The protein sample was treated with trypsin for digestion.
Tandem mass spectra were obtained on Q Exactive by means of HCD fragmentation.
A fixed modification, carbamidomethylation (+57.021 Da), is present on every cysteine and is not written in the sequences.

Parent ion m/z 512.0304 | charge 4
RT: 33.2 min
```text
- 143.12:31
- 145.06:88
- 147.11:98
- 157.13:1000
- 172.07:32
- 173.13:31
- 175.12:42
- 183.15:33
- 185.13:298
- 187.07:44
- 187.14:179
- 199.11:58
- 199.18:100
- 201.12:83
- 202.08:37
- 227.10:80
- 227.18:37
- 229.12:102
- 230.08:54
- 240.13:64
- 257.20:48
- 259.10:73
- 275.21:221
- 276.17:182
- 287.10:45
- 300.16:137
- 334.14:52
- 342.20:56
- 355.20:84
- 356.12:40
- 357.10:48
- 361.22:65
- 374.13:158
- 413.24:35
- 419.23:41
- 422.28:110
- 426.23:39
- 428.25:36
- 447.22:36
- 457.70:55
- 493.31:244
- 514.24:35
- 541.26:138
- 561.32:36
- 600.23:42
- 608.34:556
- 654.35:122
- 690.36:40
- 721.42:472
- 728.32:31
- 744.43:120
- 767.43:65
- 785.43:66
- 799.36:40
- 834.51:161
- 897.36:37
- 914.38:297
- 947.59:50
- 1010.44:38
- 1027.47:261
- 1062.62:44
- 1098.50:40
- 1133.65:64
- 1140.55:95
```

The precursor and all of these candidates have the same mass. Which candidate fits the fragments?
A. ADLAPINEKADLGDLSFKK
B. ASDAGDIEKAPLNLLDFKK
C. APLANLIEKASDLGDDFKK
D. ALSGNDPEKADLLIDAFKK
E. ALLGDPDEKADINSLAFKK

D

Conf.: confident, 99%
Identified fragments: {"int(SG)": 145.06, "y1": 147.11, "a2": 157.13, "int(GN)": 172.07, "int(LS-CO)": 173.13, "b2": 185.13, "int(AD)": 187.07, "int(PE-CO)": 199.11, "int(LL-CO)": 199.18, "int(LS)": 201.12, "int(ND-CO)": 202.08, "int(PE)": 227.10, "int(LL)": 227.18, "int(DL)": 229.12, "int(ND)": 230.08, "y2-H2O": 257.20, "int(SGN)": 259.10, "y2": 275.21, "int(FK)": 276.17, "int(GND)": 287.10, "int(ADL)": 300.16, "int(DAF)": 334.14, "int(DLL)": 342.20, "int(PEK)": 355.20, "y6²⁺": 361.22, "int(SGND)": 374.13, "int(ADLL)": 413.24, "y3": 422.28, "int(PEKA)": 426.23, "int(KADL)": 428.25, "int(IDAF)": 447.22, "y4": 493.31, "int(PEKAD)": 541.26, "y5": 608.34, "int(PEKADL)": 654.35, "y6": 721.42, "y13²⁺": 744.43, "y7": 834.51, "y8": 947.59, "y9": 1062.62, "b11": 1098.50, "y10": 1133.65}